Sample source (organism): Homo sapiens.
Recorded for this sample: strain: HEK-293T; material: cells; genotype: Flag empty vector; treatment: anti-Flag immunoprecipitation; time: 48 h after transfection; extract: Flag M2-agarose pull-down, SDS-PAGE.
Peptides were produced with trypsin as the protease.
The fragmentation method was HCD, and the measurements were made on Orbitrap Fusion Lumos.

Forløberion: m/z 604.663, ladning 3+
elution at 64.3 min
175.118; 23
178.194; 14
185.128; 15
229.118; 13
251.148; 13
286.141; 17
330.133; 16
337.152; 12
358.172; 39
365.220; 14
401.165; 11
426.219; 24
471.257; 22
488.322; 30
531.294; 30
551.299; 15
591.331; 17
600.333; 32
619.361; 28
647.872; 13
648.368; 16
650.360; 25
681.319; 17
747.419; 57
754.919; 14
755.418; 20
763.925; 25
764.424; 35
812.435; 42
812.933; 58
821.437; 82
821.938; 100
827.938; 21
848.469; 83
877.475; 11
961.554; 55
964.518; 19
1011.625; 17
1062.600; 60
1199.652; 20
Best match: [Carbamidomethyl]-IDDVLHTLTGAMSLLR (65%); alternatively ID[Carbamidomethyl]DVLHTLTGAMSLLR (15%)
These differ only in where the modification sits.
Peak labels, assuming the first:
mz,ion
821.938,y15++ 13C
848.469,y8+
821.437,y15++
1062.600,y10+
812.933,y15-H2O++ 13C
747.419,y7+
961.554,y9+
812.435,y15-H2O++
764.424,y14++ 13C
600.333,y11++
488.322,y4+
619.361,y5+
763.925,y14++
426.219,b7++
175.118,y1+
755.418,y14-NH3++
1199.652,y11+
964.518,b8+
591.331,y11-H2O++
286.141,b2+
330.133,internal DDV
648.368,y12-NH3++
754.919,y14-H2O++
647.872,y12-H2O++
401.165,b3+